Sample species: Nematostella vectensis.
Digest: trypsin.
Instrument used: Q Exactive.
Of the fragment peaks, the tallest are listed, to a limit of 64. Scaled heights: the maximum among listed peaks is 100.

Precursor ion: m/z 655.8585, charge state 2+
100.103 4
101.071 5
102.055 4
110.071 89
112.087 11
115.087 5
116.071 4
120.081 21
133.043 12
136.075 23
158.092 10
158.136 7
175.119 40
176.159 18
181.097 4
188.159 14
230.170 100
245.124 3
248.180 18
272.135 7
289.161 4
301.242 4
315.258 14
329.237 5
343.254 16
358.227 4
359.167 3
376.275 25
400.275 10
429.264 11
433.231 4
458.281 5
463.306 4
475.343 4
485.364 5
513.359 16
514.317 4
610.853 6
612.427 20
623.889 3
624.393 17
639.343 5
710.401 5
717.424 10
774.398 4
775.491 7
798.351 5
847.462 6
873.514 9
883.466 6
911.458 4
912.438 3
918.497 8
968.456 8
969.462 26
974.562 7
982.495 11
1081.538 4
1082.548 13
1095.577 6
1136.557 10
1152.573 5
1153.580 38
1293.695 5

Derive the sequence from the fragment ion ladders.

The uncharged mass of the precursor at m/z 655.8585 (2+) is 1309.702 Da.

y series | from C-terminus | start H2O + H+ (19.018):
y1 175.119: +156.101 = R
y2 289.161: +114.042 = N
y(n) 798.351: +509.190 = a gap, left open
y(n) 968.456: +170.105 = possibly A + V, or G + L/I (order not shown)
Difference between MH+ and the last y ion: 342.25 = L/I with the terminal +229.16

b series, N-terminal end first, starting from the mass of a proton (1.007):
b1 343.254: +342.247 = L/I with the terminal +229.16
b2 400.275: +57.021 = G
b3 513.359: +113.084 = L/I
b4 612.427: +99.068 = V
b5 775.491: +163.064 = Y

Joining the ladders at b 775.491 and y 289.161: 247.07 = possibly C(+57.02) + S (order not shown)

These singly charged ions give only part of the sequence: [TMT6plex]-LGLVY[247.07]NR. Each L may be isoleucine.

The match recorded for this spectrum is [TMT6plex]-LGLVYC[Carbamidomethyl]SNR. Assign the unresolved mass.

- C[Carbamidomethyl]S: calculated 247.063, observed 247.07
Whole peptide: calculated 1309.702 Da, measured 1309.702.

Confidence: high, 99%
Peak assignments: 112.087 = immonium R-NH3, 133.043 = immonium C(cam), 136.075 = immonium Y, 158.092 = y(1)-NH3, 175.119 = y(1), 230.170 = tag ion, 272.135 = y(2)-NH3, 289.161 = y(2), 315.258 = a(1), 343.254 = b(1), 359.167 = y(3)-NH3, 400.275 = b(2), 485.364 = a(3), 513.359 = b(3), 612.427 = b(4), 775.491 = b(5), 798.351 = y(6), 968.456 = y(8)